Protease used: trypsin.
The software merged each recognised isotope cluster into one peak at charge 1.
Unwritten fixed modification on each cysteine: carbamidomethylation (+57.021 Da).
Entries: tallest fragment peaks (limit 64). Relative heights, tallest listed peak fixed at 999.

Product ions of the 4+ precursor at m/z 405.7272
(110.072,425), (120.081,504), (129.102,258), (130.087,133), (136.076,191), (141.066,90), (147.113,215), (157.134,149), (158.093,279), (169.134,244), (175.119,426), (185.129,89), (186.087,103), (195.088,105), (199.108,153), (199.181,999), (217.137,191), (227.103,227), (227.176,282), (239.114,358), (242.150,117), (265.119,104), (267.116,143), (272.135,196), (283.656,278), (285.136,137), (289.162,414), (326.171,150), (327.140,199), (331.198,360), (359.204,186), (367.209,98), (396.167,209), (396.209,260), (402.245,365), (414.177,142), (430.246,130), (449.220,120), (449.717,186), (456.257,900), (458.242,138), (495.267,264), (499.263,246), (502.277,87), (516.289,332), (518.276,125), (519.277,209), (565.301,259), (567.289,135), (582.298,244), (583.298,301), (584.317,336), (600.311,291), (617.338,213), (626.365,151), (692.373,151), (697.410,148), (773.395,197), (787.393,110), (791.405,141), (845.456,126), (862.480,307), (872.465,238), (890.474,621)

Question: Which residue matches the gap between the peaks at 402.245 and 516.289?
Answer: Peak-to-peak difference 114.044; matches asparagine (N), residue mass 114.043.

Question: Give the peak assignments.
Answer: 890.474 -> b8; 175.119 -> y1; 110.072 -> imm H; 289.162 -> y2; 402.245 -> y3; 239.114 -> b2; 516.289 -> y4; 862.480 -> a8; 600.311 -> y5-NH3; 158.093 -> y1-NH3; 396.209 -> b7++; 499.263 -> y4-NH3; 872.465 -> b8-H2O; 617.338 -> y5; 773.395 -> b7-H2O; 272.135 -> y2-NH3; 326.171 -> int. PEV; 791.405 -> b7; 367.209 -> b3

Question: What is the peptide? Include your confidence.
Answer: THKPTPEVITNLNR
P(correct): 0.99